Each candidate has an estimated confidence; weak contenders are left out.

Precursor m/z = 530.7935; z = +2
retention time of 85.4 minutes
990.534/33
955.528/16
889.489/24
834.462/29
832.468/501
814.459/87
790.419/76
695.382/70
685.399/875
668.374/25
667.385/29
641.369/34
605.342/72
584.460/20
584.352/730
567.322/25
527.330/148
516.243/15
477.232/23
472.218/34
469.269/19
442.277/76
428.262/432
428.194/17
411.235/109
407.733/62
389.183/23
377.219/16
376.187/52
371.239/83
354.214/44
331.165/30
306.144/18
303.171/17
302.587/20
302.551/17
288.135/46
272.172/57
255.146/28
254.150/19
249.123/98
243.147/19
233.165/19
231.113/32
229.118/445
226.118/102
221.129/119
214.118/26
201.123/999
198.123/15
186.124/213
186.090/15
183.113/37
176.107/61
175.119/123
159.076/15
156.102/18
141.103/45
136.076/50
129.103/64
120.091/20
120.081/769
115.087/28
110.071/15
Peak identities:
Imm-F 120.081
int. TG 159.076
y(1) 175.119
a(2) 201.123
int. GVG 214.118
int. FT-CO 221.129
b(2) 229.118
int. FT-H2O 231.113
int. FT 249.123
int. VGP 254.150
int. FTG-H2O 288.135
int. FTG 306.144
y(3)-NH3 354.214
y(3) 371.239
b(3) 376.187
y(8)-H2O²⁺ 407.733
y(4)-NH3 411.235
y(4) 428.262
b(4) 477.232
b(5)-H2O 516.243
y(5) 527.330
y(6)-NH3 567.322
y(6) 584.352
y(7)-H2O 667.385
y(7)-NH3 668.374
y(7) 685.399
y(8)-H2O 814.459
y(8) 832.468
Rank 1: DLFTGVGPVR
Probability correct: 0.99
PTMs: none
Precursor error: +1.1 ppm
Bonds covered: 7 of 9
Species: Tenebrio molitor
Observed mass: 1059.572 Da
Order not fixed by the main ion series: D1-L2, P8-V9

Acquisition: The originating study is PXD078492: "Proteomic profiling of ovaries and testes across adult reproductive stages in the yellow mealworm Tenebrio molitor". Sample origin: Tenebrio molitor. Digestion of the proteins employed trypsin. Precursors were fragmented using HCD; instrument: Q Exactive HF.